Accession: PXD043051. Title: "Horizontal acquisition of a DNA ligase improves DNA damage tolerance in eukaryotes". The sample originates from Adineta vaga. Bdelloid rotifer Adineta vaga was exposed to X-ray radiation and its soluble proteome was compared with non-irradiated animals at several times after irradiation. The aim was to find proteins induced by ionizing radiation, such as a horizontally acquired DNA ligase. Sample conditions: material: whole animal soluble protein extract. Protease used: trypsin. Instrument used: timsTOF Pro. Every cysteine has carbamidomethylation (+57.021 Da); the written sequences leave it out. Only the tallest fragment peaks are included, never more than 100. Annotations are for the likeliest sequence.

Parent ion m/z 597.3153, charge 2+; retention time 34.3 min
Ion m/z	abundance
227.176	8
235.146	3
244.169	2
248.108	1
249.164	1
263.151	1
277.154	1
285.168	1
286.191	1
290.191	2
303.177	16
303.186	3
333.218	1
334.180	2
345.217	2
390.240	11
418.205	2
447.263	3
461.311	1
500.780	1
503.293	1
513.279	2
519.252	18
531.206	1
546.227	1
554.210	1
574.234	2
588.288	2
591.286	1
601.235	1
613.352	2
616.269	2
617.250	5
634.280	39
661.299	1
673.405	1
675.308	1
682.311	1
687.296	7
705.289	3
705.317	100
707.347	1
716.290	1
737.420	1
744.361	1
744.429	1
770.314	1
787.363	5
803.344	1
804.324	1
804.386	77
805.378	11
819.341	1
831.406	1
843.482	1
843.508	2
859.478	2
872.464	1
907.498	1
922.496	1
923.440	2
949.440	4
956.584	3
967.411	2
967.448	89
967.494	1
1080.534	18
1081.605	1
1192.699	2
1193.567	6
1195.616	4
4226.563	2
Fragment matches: y2 +QR at 303.177 | y3 +D at 418.205 | y4 +T at 519.252 | y5 +D at 634.280 | y6 +A at 705.317 | y7 +V at 804.386 | y8 +Y at 967.448 | y9 +L at 1080.534 | b2 +IL at 227.176 | b3 +Y at 390.240 | y2-H2O at 285.168 | y5-H2O at 616.269 | y5-NH3 at 617.250 | y7-NH3 at 787.363 | y8-H2O at 949.440 | int(LY) at 277.154 | int(LYVA) at 447.263
Shortlist:
1) ILYVADTDQR, probability 0.99
Modified residues: none
Molecular formula: C52H84N14O18
Error: +6.1 ppm
Explained intensity: 79%
Cleavages seen: 8 of 9
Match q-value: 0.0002
Observed mass: 1192.616 Da